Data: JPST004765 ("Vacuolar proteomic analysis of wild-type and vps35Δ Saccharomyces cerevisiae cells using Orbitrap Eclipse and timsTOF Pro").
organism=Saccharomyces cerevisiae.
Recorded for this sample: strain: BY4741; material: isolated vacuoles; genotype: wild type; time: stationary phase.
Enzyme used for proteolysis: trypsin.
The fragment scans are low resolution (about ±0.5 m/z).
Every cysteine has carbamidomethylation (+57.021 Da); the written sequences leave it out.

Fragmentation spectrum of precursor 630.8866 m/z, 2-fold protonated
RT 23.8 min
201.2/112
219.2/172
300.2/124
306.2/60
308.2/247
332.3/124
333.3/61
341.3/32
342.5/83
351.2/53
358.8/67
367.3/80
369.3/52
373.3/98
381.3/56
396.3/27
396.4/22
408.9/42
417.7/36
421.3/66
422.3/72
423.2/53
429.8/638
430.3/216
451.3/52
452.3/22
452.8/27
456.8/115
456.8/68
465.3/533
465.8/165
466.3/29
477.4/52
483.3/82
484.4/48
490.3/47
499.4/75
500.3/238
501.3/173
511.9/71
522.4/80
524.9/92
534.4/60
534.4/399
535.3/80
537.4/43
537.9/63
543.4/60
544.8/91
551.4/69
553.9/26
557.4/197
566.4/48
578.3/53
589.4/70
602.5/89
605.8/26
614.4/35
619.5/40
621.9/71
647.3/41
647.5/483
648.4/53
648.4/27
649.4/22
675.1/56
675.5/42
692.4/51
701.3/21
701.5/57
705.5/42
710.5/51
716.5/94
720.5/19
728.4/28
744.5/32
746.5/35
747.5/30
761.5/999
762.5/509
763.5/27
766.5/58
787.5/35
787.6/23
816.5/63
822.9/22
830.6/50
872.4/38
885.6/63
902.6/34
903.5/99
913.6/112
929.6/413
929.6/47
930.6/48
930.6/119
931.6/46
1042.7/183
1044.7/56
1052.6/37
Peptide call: LGHLLLNPALSL, probability 0.99
PTMs: none
Mass error: -1.2 ppm
Bond coverage: 8 of 11
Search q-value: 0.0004
Species: Saccharomyces cerevisiae
Termini: one end was not made by the enzyme
Order taken from the database: L1-H3, S11-L12
Interpreted peaks: 219.2: y(2) | 332.3: y(3) | 500.3: y(5) | 614.4: y(6) | 308.2: b(3) | 421.3: b(4) | 534.4: b(5) | 647.5: b(6) | 761.5: b(7) | 429.8: b(8)^2 | 929.6: b(9) | 465.3: b(9)^2 | 1042.7: b(10) | 201.2: y(2)-H2O | 483.3: y(5)-NH3 | 710.5: y(7)-NH3 | 744.5: b(7)-NH3 | 619.5: a(6) | 830.6: a(8) | 535.3: b(5) 13C | 648.4: b(6) 13C | 762.5: b(7) 13C